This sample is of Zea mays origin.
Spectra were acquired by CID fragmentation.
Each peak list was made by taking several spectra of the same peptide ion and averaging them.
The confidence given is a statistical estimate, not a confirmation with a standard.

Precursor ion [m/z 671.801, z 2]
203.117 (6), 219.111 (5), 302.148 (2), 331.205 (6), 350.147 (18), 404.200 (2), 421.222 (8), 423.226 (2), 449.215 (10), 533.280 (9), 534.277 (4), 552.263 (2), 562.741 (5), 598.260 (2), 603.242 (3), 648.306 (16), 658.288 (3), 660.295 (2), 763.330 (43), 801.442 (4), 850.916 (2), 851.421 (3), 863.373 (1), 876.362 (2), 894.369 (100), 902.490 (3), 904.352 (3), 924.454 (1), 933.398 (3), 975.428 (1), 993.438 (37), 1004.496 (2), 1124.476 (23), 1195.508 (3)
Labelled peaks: y3 (331.205) | y5 (533.280) | y6 (648.306) | y7 (763.330) | y8 (894.369) | y9 (993.438) | y10 (1124.476) | y10^2 (562.741) | y11 (1195.508) | y11^2 (598.260) | b2 (219.111) | b3 (350.147) | b4 (449.215) | y8-18 (876.362) | y9-18 (975.428) | a4 (421.222) | int AMV (302.148) | y5 isotope (534.277)
Putative peptide: FAMVMDDAMGVR
Certainty: confident
Monoisotopic mass: 1341.5879 Da | Share of listed intensity explained: 88% | Backbone bonds with an ion: 8 of 11